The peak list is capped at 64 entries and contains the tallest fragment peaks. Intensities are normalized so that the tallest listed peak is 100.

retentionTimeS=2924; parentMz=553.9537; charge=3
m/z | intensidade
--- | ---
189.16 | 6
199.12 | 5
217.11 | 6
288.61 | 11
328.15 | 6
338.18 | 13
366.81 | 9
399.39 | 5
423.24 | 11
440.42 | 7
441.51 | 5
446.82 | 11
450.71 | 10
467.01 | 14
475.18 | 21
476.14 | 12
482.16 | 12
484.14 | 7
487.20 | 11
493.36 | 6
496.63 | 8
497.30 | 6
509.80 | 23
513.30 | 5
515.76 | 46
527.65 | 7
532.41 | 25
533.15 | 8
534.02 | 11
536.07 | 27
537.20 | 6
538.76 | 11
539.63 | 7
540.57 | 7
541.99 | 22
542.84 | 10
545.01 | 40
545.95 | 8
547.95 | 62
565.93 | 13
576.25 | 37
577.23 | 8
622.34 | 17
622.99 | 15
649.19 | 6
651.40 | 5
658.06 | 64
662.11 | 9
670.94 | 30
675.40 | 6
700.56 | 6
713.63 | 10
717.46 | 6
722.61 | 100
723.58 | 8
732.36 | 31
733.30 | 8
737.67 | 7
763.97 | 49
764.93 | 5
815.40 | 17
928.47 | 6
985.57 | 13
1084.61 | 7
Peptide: DTEALRELGVTHYR (prob. 0.99)
Calculated monoisotopic mass: 1658.8376 Da; Mass error: +1.0 ppm; Matched intensity: 60%; Species: Homo sapiens; Stretches of unproven order: R6-E7, Y13-R14
Annotation:
189.16  a2
199.12  b2-H2O
217.11  b2
288.61  y4^2+
328.15  b3-H2O
338.18  y2
366.81  y6^2+
423.24  y7^2+
475.18  y3
482.16  y12^3+
493.36  b9^2+
515.76  y13^3+
534.02  b10-H2O^2+
547.95  precursor-H2O^3+
565.93  y9^2+
576.25  y4
577.23  y4 13C
622.34  y10^2+
658.06  y11^2+
662.11  b12^2+
675.40  y5
722.61  y12^2+
732.36  y6
733.30  y6 13C
763.97  y13-H2O^2+
815.40  b7
928.47  b8
985.57  b9
1084.61  b10

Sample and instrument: Sampled organism(s): Homo sapiens. Recorded for this sample: method: Orbitrap Fusion Lumos, trypsin digest, CID. Digestion protease: trypsin. How were the ions fragmented? By CID. Fragment tolerance: 0.5 m/z.